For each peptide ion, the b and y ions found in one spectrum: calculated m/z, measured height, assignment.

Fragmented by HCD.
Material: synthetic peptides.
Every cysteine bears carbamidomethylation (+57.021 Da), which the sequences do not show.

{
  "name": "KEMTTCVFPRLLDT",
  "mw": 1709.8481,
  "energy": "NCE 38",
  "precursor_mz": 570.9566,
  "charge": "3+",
  "mass": [120.066, 235.092, 258.145, 389.185, 490.233, 591.281, 617.362, 625.805, 714.414, 751.311, 796.402, 850.380, 861.483, 960.551, 997.448],
  "intensity": [82, 10, 9, 10, 7, 15, 5, 7, 100, 27, 3, 19, 30, 11, 4],
  "ion": ["y1", "y2", "b2", "b3", "b4", "b5", "y5", "b10^2", "y6", "b6", "b13^2", "b7", "y7", "y8", "b8"]
}

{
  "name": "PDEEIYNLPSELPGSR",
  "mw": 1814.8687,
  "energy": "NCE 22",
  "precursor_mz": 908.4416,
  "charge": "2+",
  "mass": [175.119, 213.087, 262.151, 319.172, 342.130, 416.225, 471.172, 529.309, 584.256, 658.352, 745.384, 747.320, 802.402, 842.437, 861.362, 955.521, 974.447, 1069.564, 1071.499, 1158.531, 1232.627, 1287.574, 1345.711, 1400.658, 1474.754, 1497.711, 1603.796, 1641.764],
  "intensity": [2, 2, 1, 1, 5, 35, 15, 10, 21, 1, 3, 14, 2, 100, 11, 18, 43, 20, 1, 1, 28, 5, 6, 14, 2, 1, 1, 1],
  "ion": ["y1", "b2", "y2", "y3", "b3", "y4", "b4", "y5", "b5", "y6", "y7", "b6", "y14^2", "y8", "b7", "y9", "b8", "y10", "b9", "b10", "y11", "b11", "y12", "b12", "y13", "b13", "y14", "b15"]
}

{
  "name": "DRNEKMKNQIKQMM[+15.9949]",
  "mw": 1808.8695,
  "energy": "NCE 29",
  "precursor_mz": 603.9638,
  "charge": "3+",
  "mass": [166.053, 297.094, 451.729, 508.751, 553.247, 572.780, 584.288, 629.322, 666.331, 693.370, 757.399, 822.919, 908.433],
  "intensity": [100, 16, 44, 11, 17, 25, 23, 33, 26, 22, 25, 66, 17],
  "ion": ["y1", "y2", "b7^2", "b8^2", "y4", "b9^2", "y9^2", "b10^2", "y5", "b11^2", "b12^2", "b13^2", "y7"]
}

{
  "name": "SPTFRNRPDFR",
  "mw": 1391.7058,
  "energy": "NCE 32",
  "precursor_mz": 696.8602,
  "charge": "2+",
  "mass": [175.119, 185.092, 322.187, 430.230, 534.267, 536.270, 554.294, 589.309, 609.804, 703.352, 804.411, 859.453, 956.506, 1071.533, 1218.601],
  "intensity": [14, 2, 100, 2, 8, 18, 3, 2, 20, 4, 3, 5, 2, 26, 4],
  "ion": ["y1", "b2", "y2", "b7^2", "y4", "b9^2", "y8^2", "b5", "b10^2", "b6", "y6", "b7", "b8", "b9", "b10"]
}

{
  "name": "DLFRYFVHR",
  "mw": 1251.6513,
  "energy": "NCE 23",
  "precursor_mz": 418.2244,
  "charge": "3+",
  "mass": [156.593, 175.119, 206.127, 229.118, 266.648, 279.661, 312.178, 348.179, 411.246, 421.713, 439.243, 512.777, 532.288, 558.315, 569.319, 695.351, 721.378, 842.420],
  "intensity": [2, 4, 2, 8, 1, 1, 11, 1, 10, 2, 6, 100, 2, 2, 4, 4, 1, 6],
  "ion": ["y2^2", "y1", "y3^2", "b2", "b4^2", "y4^2", "y2", "b5^2", "y3", "b6^2", "y6^2", "y7^2", "b4", "y4", "y8^2", "b5", "y5", "b6"]
}

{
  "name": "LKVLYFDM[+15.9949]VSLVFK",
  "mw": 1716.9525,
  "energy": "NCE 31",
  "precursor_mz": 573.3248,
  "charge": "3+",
  "mass": [147.113, 197.128, 242.186, 294.181, 341.255, 393.250, 420.238, 440.252, 454.339, 506.334, 551.286, 593.366, 617.402, 632.818, 692.434, 764.471, 802.941, 839.470, 879.497, 954.496, 1026.533, 1101.565],
  "intensity": [36, 3, 35, 60, 28, 24, 11, 4, 20, 14, 11, 100, 16, 10, 46, 4, 4, 16, 23, 25, 12, 12],
  "ion": ["y1", "y3^2", "b2", "y2", "b3", "y3", "y7^2", "b7^2", "b4", "y4", "y9^2", "y5", "b5", "y10^2", "y6", "b6", "y13^2", "y7", "b7", "y8", "b8", "y9"]
}

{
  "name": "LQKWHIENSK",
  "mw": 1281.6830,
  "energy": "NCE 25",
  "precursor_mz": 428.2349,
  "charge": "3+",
  "mass": [147.113, 242.150, 347.195, 457.230, 477.230, 521.277, 585.307, 590.314, 727.373, 913.453],
  "intensity": [21, 24, 9, 19, 30, 100, 62, 25, 21, 13],
  "ion": ["y1", "b2", "b5^2", "y7^2", "y4", "y8^2", "y9^2", "y5", "y6", "y7"]
}

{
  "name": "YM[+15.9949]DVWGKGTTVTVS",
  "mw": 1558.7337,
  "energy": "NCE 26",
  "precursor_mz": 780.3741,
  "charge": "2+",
  "mass": [106.050, 205.118, 306.166, 311.106, 405.234, 426.133, 525.201, 578.261, 627.795, 678.319, 711.281, 727.853, 768.302, 849.468, 896.397, 1035.547, 1054.466, 1134.615, 1155.514, 1249.642, 1254.582, 1355.630],
  "intensity": [2, 51, 35, 78, 6, 76, 100, 21, 24, 72, 49, 16, 9, 38, 10, 53, 13, 8, 18, 27, 41, 18],
  "ion": ["y1", "y2", "y3", "b2", "y4", "b3", "b4", "b10^2", "b11^2", "b12^2", "b5", "b13^2", "b6", "y9", "b7", "y10", "b9", "y11", "b10", "y12", "b11", "b12"]
}

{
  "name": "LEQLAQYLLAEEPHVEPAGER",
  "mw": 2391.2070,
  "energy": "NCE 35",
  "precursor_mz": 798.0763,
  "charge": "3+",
  "mass": [175.119, 181.095, 243.134, 361.183, 371.193, 447.725, 484.277, 496.251, 529.273, 555.314, 625.294, 658.315, 660.813, 717.355, 757.384, 773.897, 818.422, 846.436, 855.428, 894.443, 919.458, 932.478, 954.976, 991.496, 1120.538, 1249.581, 1320.618, 1433.702, 1546.786],
  "intensity": [37, 6, 44, 5, 84, 17, 9, 48, 61, 9, 8, 42, 28, 25, 30, 16, 5, 6, 17, 16, 9, 7, 9, 100, 20, 22, 36, 18, 8],
  "ion": ["y1", "y3^2", "b2", "y3", "b3", "y8^2", "b4", "y9^2", "y5", "b5", "y11^2", "y6", "y12^2", "y13^2", "y7", "y14^2", "b14^2", "b7", "y15^2", "y8", "y16^2", "b16^2", "y17^2", "y9", "y10", "y11", "y12", "y13", "y14"]
}

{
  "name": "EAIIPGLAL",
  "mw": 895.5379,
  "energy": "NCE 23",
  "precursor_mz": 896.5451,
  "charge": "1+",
  "mass": [201.087, 314.171, 316.223, 427.255, 470.297, 524.308, 581.329, 583.381, 694.413, 696.465, 765.451],
  "intensity": [1, 8, 1, 6, 100, 1, 4, 8, 12, 1, 13],
  "ion": ["b2", "b3", "y3", "b4", "y5", "b5", "b6", "y6", "b7", "y7", "b8"]
}

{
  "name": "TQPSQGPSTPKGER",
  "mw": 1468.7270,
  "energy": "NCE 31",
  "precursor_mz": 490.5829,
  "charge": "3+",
  "mass": [175.119, 230.114, 293.669, 361.183, 436.235, 464.746, 528.775, 572.291, 586.331, 620.818, 774.410, 871.463, 928.485, 1056.543, 1143.575],
  "intensity": [4, 29, 2, 3, 2, 11, 12, 16, 8, 100, 2, 9, 15, 2, 3],
  "ion": ["y1", "b2", "y5^2", "y3", "y8^2", "y9^2", "y10^2", "y11^2", "y5", "y12^2", "y7", "y8", "y9", "y10", "y11"]
}